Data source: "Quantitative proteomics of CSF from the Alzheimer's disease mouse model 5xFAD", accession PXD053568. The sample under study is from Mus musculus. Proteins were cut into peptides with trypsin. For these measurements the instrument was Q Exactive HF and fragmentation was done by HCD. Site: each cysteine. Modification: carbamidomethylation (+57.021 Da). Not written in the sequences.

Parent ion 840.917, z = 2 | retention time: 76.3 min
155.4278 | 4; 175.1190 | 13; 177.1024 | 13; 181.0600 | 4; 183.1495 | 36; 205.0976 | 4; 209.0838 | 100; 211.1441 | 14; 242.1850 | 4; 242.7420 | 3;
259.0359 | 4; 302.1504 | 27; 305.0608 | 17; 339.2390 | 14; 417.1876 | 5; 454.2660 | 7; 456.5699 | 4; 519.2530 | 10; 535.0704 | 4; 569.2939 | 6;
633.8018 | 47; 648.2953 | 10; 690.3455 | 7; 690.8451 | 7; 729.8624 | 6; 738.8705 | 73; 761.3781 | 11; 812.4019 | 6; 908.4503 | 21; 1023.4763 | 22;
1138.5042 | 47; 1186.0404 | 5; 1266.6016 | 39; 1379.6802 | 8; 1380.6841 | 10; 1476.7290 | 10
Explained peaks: y1 175.1190, y4 519.2530, y5 648.2953, y6 761.3781, y7 908.4503, y8 1023.4763, y9 1138.5042, y10 1266.6016, y10^2+ 633.8018, y11 1379.6802, y11^2+ 690.3455, y12 1476.7290, y12^2+ 738.8705, y13^2+ 812.4019, b2 205.0976, b3 302.1504, y12-H2O^2+ 729.8624, a2 177.1024, int. PI-CO 183.1495, int. PI 211.1441, int. IK 242.1850, int. PIK 339.2390, int. PIKD 454.2660, int. PIKDD 569.2939, y11^2+ isotope 690.8451, y11 isotope 1380.6841
Shortlist:
* GFPIKDDFLEQSER [very strong]
Modified residues: none
Elemental formula: C75H113N19O25
Theoretical neutral mass: 1679.8155 Da
Intensity explained: 76%
Cleavages seen: 11 of 13
Precursor neutral mass: 1679.819 Da
Order not fixed by the main ion series: Q11-E13